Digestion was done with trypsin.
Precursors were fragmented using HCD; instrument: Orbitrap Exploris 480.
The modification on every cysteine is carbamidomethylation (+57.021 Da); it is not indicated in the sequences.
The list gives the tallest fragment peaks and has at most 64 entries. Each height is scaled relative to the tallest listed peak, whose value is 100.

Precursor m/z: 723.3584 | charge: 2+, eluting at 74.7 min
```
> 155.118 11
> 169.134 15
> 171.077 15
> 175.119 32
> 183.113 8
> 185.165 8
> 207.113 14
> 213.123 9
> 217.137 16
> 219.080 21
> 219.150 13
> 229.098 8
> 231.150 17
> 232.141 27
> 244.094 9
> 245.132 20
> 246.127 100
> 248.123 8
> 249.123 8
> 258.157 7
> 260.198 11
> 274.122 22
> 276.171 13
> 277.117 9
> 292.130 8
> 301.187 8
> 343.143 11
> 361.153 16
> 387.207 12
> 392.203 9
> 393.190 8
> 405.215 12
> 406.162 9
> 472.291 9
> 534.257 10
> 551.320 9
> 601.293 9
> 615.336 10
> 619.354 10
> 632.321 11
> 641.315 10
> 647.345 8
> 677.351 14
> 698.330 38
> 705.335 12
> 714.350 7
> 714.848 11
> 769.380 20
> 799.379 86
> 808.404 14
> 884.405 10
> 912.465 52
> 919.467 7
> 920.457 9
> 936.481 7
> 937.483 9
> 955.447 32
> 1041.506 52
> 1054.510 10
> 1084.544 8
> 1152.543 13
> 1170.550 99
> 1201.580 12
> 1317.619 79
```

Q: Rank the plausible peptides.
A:
1. KFEEITGTFSMR, 0.99

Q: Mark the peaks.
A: {"y1": 175.119, "internal SM": 219.080, "internal TF": 249.123, "b2": 276.171, "internal FE": 277.117, "b3-H2O": 387.207, "y3": 393.190, "b3": 405.215, "internal FEE": 406.162, "b4": 534.257, "y5": 641.315, "b5": 647.345, "y6": 698.330, "precursor-H2O²⁺": 714.350, "precursor-NH3²⁺": 714.848, "y7": 799.379, "y8": 912.465, "y9": 1041.506, "y10-H2O": 1152.543, "y10": 1170.550, "y11": 1317.619}

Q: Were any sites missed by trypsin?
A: 1, C-terminal to K1.

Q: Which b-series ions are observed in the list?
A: b2, b3, b4 and b5.

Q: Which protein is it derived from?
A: type I protein arginine methyltransferase (A0A8R2ALF4), residues 312 to 323.

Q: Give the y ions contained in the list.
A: y1, y3, y5, y6, y7, y8, y9, y10 and y11.